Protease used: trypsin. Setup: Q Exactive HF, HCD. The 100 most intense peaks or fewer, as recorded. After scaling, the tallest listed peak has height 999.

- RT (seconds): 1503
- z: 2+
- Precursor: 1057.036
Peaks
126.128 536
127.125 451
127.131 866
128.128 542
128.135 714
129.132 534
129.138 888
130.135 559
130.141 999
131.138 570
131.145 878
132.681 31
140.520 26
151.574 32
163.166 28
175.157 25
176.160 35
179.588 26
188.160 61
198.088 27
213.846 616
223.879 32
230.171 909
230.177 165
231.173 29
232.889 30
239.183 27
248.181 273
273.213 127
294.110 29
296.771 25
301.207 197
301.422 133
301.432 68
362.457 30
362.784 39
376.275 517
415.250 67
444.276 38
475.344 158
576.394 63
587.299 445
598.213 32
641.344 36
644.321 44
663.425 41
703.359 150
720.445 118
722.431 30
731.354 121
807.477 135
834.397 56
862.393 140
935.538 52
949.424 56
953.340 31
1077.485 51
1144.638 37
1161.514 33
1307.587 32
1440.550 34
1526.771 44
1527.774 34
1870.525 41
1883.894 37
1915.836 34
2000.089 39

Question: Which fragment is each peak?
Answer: 376.275 (y1+ +K(tmt)), 475.344 (y2+ +V), 576.394 (y3+ +T), 663.425 (y4+ +S), 720.445 (y5+ +G), 807.477 (y6+ +S), 935.538 (y7+ +Q), 1526.771 (y13+), 301.207 (b1+ +(tmt)-A), 415.250 (b2+ +N), 587.299 (b4+ +GD), 644.321 (b5+ +G), 731.354 (b6+ +S), 862.393 (b7+ +M), 949.424 (b8+ +S), 1077.485 (b9+ +Q), 1161.514 (b10-NH3+), 273.213 (a1+), 444.276 (a3+), 703.359 (a6+), 834.397 (a7+), 230.171 (cleaved tag), 126.128 (tag reporter), 127.125 (tag reporter), 127.131 (tag reporter), 128.128 (tag reporter), 128.135 (tag reporter), 129.132 (tag reporter), 129.138 (tag reporter), 130.135 (tag reporter), 130.141 (tag reporter), 131.138 (tag reporter), 131.145 (tag reporter), 231.173 (cleaved tag isotope), 1527.774 (y13+ isotope)

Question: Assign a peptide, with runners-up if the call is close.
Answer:
* (tmt)-ANGDGSMSQTQSGSTVK(tmt) (confidence 99%)

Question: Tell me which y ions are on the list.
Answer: y1, y2, y3, y4, y5, y6, y7 and y13.